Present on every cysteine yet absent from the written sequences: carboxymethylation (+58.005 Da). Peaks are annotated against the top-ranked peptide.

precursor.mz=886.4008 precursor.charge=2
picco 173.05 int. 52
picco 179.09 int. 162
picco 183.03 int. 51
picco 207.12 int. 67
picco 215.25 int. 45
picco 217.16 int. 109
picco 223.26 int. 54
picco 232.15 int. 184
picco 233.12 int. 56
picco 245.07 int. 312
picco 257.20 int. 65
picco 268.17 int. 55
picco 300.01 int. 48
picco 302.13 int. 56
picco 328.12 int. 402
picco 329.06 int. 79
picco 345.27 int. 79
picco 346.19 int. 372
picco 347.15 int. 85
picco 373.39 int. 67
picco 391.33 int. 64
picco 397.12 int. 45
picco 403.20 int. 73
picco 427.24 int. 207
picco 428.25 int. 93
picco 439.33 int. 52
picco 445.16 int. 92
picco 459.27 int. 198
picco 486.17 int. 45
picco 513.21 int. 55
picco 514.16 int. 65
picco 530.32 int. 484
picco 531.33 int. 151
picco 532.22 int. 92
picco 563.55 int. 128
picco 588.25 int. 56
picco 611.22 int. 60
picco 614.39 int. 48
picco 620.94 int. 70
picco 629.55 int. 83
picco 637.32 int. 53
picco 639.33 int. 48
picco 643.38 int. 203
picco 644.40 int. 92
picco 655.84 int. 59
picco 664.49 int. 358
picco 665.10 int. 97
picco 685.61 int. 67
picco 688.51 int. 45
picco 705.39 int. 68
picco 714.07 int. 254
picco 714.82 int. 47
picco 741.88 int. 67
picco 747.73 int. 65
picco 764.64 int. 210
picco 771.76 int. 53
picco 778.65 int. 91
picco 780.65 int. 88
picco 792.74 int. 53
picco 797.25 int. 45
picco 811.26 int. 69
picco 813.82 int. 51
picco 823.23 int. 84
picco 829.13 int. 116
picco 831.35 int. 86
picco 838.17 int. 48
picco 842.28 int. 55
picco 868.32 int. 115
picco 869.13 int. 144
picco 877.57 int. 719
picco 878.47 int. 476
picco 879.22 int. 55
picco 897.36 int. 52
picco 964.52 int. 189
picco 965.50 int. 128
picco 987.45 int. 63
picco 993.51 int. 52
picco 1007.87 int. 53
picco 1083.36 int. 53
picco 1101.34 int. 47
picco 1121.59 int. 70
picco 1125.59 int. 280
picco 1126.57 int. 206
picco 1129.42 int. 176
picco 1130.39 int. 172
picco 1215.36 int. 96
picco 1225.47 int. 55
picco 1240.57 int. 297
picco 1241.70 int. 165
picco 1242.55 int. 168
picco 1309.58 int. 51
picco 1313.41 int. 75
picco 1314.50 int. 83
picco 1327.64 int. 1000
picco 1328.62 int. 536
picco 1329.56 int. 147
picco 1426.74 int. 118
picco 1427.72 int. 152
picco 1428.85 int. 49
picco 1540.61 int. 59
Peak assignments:
  232.15 y2
  345.27 y3
  459.27 y4
  530.32 y5
  643.38 y6
  780.65 y7
  439.33 y8^2
  964.52 y9
  1125.59 y10
  563.55 y10^2
  1240.57 y11
  620.94 y11^2
  1327.64 y12
  664.49 y12^2
  1426.74 y13
  714.07 y13^2
  764.64 y14^2
  829.13 y15^2
  245.07 b2
  346.19 b3
  445.16 b4
  532.22 b5
  1129.42 b10
  1242.55 b11
  1313.41 b12
  1427.72 b13
  1540.61 b14
  513.21 y5-17
  1309.58 y12-18
  328.12 b3-18
  427.24 b4-18
  514.16 b5-18
  217.16 a2
  531.33 y5 iso1
  644.40 y6 iso1
  965.50 y9 iso1
  1126.57 y10 iso1
  1241.70 y11 iso1
  1328.62 y12 iso1
  1428.85 b13 iso1
Sequence: DETVSDCSPHIANIGR [99%]
Modifications: only the fixed ones | Monoisotopic mass: 1770.7843 Da | Precursor mass error: +1.6 ppm | Share of listed intensity explained: 61% | Bond coverage: 14 of 15 | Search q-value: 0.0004 | Protein's organism: Mus musculus | Precursor neutral mass: 1770.787 Da | Residues the ladder does not order: G15-R16

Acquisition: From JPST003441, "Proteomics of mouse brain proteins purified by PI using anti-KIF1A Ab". This one is from Mus musculus. The study aims to identify proteins that interact with the motor protein KIF1A in mouse brain. Brain proteins were immunoprecipitated with an anti-KIF1A antibody on Protein G and the eluate analysed by LC-MS/MS; only one run is deposited and there is no control pull-down. Recorded for this sample: material: brain; treatment: pull-down with anti-KIF1A antibody. Proteolytic enzyme: trypsin. The instrument was Orbitrap Fusion Lumos, and the fragmentation method was HCD. Expect fragment mass errors of up to 0.5 m/z.